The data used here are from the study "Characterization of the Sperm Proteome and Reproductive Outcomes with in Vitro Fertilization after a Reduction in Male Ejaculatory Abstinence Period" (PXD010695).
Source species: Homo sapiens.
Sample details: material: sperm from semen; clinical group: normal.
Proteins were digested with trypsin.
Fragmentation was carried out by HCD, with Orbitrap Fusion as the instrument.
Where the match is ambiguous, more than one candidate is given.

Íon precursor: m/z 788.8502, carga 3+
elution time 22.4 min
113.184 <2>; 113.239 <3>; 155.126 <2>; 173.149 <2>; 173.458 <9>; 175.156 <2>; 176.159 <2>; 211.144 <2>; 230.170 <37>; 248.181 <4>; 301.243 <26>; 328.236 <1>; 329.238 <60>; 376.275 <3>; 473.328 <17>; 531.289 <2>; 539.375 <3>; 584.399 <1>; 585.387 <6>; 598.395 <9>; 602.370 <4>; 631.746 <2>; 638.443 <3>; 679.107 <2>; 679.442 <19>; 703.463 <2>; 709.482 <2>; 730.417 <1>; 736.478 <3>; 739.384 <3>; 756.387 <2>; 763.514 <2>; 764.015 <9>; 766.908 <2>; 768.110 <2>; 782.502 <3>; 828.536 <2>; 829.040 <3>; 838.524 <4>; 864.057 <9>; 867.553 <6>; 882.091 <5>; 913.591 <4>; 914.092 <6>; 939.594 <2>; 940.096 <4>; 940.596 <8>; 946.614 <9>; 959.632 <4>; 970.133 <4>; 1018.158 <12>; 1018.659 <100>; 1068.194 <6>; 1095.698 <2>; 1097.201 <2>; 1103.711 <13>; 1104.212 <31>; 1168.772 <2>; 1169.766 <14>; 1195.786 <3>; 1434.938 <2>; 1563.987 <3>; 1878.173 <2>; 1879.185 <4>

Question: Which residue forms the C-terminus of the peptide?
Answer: That is lysine (K).

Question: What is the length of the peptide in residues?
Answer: Number of residues: 13.

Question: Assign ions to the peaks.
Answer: int PL 211.144, tag ion 230.170, a1 301.243, b1 329.238, y1 376.275, y2 473.328, b3 539.375, y6 2+ 585.387, b7 2+ 598.395, y3 602.370, b4 638.443, y12 3+ 679.442, b9 2+ 703.463, b5 709.482, y7 2+ 764.015, y8 2+ 828.536, y8 2+ M+1 829.040, b6 838.524, y9 2+ 864.057, int PLVAEK(tmt) 867.553, b10 2+ 882.091, y10 2+ 913.591, y10 2+ M+1 914.092, b11 2+ 946.614, y4 959.632, y11 2+ 970.133, y12 2+ 1018.659, y6 1169.766, b7 1195.786

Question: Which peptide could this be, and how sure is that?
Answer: (tmt)-VPLVAEK(tmt)PLK(tmt)EPK(tmt) [99%]